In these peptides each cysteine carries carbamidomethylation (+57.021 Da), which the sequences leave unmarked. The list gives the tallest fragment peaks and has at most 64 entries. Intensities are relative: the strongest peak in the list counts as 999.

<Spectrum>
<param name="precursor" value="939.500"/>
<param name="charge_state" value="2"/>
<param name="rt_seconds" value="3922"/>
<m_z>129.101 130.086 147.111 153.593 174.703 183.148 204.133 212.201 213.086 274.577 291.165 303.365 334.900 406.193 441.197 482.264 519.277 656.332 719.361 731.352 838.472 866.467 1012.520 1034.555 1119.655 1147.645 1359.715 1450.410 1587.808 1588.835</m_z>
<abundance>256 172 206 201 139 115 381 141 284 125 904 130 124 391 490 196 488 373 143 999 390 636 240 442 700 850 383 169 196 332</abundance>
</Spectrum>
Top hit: ALDRAEPLPALPDLDSGK
Assignment confidence: firm, 99%
Alternative assignments: nothing close
Molecular formula: C82H136N22O28
Theoretical neutral mass: 1876.9894 Da
Bond coverage: 10 of 17
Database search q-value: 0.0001
Protein match: Uncharacterized protein (NITMOv2_0316, A0A0K2G7A8)
Location: 35-52
Taxon: Nitrospira moscoviensis
Ion assignments:
129.101 y1-H2O
130.086 y1-NH3
147.111 y1
204.133 y2
213.086 internal PD
291.165 y3
406.193 y4
441.197 internal PDLD
482.264 b9++
519.277 y5
656.332 b6
731.352 y7
838.472 a8
866.467 b8
1012.520 y10
1034.555 b10
1147.645 b11
1359.715 b13

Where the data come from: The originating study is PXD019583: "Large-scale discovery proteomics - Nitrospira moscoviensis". Taxonomy: Nitrospira moscoviensis. Experimental condition: run type: fraction series; strain: M-1; genome: NZ_CP011801.1; material: cells; medium: NOB mineral salts medium with nitrite; setting: membrane bioreactor, steady state; extract: soluble protein fraction, high pH reversed-phase fractionated; fraction: high pH fraction 4. Protein cleavage by trypsin. Spectra were acquired on Q Exactive.